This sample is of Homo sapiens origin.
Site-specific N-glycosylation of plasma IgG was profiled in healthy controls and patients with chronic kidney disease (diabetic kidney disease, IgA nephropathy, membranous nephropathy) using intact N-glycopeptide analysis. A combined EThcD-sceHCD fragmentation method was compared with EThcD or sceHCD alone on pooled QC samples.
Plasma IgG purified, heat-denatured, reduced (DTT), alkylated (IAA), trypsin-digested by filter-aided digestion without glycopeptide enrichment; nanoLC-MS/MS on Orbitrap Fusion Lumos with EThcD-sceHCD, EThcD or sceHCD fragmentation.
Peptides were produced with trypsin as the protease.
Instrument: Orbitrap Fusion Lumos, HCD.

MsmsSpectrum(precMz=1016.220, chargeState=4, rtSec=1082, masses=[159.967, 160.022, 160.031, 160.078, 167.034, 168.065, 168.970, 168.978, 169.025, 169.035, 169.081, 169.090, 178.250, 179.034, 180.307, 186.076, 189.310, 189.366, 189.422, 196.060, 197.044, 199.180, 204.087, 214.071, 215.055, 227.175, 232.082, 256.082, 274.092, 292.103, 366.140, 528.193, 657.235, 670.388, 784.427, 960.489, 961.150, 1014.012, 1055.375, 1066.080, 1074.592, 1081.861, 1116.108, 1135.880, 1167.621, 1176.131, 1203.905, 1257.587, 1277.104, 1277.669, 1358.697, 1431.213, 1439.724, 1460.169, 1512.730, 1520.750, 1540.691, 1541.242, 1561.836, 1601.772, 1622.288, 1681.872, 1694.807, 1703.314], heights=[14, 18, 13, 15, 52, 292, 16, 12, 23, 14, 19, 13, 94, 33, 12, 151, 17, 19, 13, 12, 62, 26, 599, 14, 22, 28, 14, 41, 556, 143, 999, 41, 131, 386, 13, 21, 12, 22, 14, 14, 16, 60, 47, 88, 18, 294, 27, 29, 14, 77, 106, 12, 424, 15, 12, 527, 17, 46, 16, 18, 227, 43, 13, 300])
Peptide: unassigned
Observed mass: 4060.851 Da